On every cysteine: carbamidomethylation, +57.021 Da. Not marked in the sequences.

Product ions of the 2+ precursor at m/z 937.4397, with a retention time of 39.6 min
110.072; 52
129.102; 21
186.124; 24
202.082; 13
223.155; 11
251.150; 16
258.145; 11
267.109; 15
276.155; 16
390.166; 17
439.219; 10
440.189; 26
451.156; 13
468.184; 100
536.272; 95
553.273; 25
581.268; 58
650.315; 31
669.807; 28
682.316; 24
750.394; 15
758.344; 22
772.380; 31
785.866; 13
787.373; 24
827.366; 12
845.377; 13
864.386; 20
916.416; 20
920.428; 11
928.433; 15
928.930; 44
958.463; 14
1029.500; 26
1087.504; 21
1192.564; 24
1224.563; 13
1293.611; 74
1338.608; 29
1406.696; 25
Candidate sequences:
#1 NSEHITYLEHNPYEK | 99%
Share of listed intensity explained: 92%; From protein: Cell division cycle 5-like protein (CDC5L, Q99459); Protein positions: 609-623; Protein's organism: Homo sapiens; Measured neutral mass: 1872.865 Da; Stretches of unproven order: N1-S2
Interpreted peaks: 110.072 -> imm. H; 129.102 -> y(1)-H2O; 202.082 -> b(2); 223.155 -> HI-CO internal; 251.150 -> HI internal; 258.145 -> y(2)-H2O; 267.109 -> EH internal; 276.155 -> y(2); 390.166 -> PYE internal; 439.219 -> y(3); 440.189 -> a(4); 451.156 -> b(4)-NH3; 468.184 -> b(4); 536.272 -> y(4); 553.273 -> a(5); 581.268 -> b(5); 650.315 -> y(5); 669.807 -> b(11)^2; 682.316 -> b(6); 772.380 -> y(12)^2; 787.373 -> y(6); 827.366 -> b(7)-H2O; 845.377 -> b(7); 864.386 -> b(14)^2; 916.416 -> y(7); 928.433 -> precursor-H2O^2; 928.930 -> precursor-NH3^2; 958.463 -> b(8); 1029.500 -> y(8); 1087.504 -> b(9); 1192.564 -> y(9); 1224.563 -> b(10); 1293.611 -> y(10); 1338.608 -> b(11); 1406.696 -> y(11)

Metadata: organism=Homo sapiens. Sample conditions: material: bladder tissue; method: LC-MS/MS, Q Exactive HF. Peptides were fragmented with HCD.